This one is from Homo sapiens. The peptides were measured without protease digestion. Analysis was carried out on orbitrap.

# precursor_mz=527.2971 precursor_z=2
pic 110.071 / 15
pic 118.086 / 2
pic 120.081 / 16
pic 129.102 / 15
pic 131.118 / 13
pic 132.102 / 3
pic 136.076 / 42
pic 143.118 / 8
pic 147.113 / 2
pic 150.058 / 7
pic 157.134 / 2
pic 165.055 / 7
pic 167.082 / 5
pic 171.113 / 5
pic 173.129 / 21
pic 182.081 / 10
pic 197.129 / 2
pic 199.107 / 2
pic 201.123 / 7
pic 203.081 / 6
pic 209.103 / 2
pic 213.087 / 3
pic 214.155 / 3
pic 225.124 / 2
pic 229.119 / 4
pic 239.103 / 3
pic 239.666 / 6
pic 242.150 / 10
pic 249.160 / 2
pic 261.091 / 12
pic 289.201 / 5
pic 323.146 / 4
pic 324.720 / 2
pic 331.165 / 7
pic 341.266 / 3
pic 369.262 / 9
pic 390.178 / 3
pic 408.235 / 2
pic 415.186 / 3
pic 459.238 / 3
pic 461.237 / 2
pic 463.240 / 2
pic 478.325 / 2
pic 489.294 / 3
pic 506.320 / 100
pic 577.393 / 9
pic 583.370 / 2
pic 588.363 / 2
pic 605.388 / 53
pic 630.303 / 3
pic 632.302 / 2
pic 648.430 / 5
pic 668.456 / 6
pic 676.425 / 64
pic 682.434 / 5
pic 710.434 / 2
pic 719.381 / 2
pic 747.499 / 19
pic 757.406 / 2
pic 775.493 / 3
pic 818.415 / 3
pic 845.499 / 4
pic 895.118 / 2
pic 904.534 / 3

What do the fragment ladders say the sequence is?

With a charge of 2+, the precursor at m/z 527.2971 amounts to 1052.580 Da as a neutral molecule.

The b series goes from the N-terminus, and its starting value is a proton (1.007):
b ion 369.262: +368.255 = a stretch of undetermined residues
b ion 506.320: +137.058 = H
b ion 605.388: +99.068 = V
b ion 676.425: +71.037 = A
b ion 775.493: +99.068 = V
b ion 904.534: +129.041 = E
End of the b ladder to MH+ - H2O: 131.04 = M

That gives [368.255]HVAVEM; these steps do not settle the rest.

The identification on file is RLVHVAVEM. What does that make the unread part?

368.255 = RLV (calculated 368.254)
Its calculated mass is 1052.580 Da, and the precursor gives 1052.580.

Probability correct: 0.99
Marked peaks: {"H immonium": 110.071, "int(VA-CO)": 143.118, "y(1)+": 150.058, "int(VA)": 171.113, "int(VE-CO)": 201.123, "int(VE)": 229.119, "y(2)-H2O+": 261.091, "a(3)+": 341.266, "b(3)+": 369.262, "a(4)+": 478.325, "b(4)-NH3+": 489.294, "b(4)+": 506.320, "a(5)+": 577.393, "b(5)-NH3+": 588.363, "b(5)+": 605.388, "a(6)+": 648.430, "b(6)+": 676.425, "a(7)+": 747.499, "b(7)+": 775.493, "b(8)+": 904.534}